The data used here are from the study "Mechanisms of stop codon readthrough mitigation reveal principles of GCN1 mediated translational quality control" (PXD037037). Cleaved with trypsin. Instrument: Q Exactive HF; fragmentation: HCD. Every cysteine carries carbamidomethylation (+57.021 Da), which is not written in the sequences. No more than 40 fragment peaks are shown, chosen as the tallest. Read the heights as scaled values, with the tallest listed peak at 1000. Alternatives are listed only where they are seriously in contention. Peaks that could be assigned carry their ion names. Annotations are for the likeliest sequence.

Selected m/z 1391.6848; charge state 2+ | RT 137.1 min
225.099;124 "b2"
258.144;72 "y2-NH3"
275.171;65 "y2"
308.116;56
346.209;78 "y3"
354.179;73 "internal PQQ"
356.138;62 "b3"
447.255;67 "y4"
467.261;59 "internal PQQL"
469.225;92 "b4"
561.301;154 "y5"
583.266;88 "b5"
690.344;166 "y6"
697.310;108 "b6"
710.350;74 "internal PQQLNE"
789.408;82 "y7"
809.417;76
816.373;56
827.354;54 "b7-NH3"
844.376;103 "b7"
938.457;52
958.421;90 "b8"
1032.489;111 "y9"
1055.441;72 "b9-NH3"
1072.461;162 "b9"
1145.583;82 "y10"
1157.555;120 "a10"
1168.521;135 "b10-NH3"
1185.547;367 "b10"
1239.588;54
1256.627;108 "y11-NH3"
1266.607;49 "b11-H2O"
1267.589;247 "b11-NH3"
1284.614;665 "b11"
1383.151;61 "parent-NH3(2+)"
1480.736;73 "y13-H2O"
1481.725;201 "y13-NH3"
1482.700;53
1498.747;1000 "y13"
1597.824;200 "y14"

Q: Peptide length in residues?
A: Peptide length = 24 residues.

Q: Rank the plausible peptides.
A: HSMLNNFNNIVPQQLNEVENTAQK, almost certain

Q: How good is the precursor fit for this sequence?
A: Error +1.7 ppm vs. calculated m/z 1391.6825.

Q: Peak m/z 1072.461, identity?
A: Identity of m/z 1072.461: b9 - the first 9 residues (HSMLNNFNN), charge 1+.

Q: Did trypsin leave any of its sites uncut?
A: Count: 0.